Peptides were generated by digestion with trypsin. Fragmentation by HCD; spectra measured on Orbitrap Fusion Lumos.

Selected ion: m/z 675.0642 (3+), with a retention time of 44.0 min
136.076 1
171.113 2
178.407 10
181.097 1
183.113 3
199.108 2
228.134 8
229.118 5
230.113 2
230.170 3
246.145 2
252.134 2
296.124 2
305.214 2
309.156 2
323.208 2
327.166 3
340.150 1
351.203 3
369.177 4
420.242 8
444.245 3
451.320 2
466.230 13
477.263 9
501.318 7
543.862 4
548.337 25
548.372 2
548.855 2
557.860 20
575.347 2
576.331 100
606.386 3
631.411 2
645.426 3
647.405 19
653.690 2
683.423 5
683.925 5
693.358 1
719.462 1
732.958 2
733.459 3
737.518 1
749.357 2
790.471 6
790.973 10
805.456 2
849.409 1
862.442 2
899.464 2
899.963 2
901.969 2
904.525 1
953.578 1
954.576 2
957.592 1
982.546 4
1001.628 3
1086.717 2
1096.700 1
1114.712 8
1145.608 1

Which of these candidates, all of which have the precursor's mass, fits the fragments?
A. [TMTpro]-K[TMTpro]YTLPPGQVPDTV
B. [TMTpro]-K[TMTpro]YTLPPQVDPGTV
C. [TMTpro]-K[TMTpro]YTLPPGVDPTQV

Choose C, [TMTpro]-K[TMTpro]YTLPPGVDPTQV. A count of matched b and y ions gives 7 for A, 6 for B and 11 for C.

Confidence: 0.99
Ion assignments: y2 (246.145), y4 (444.245), b1 (737.518), b3 (1001.628), b3^2 (501.318), b4 (1114.712), b4^2 (557.860), b5^2 (606.386), b7^2 (683.423), b8^2 (732.958), b9^2 (790.471), y2-18 (228.134), y2-17 (229.118), b4-18 (1096.700), b4-18^2 (548.855), a4 (1086.717), imm(Y) (136.076), cleaved tag (305.214), b7^2 isotope (683.925), b8^2 isotope (733.459), b9^2 isotope (790.973)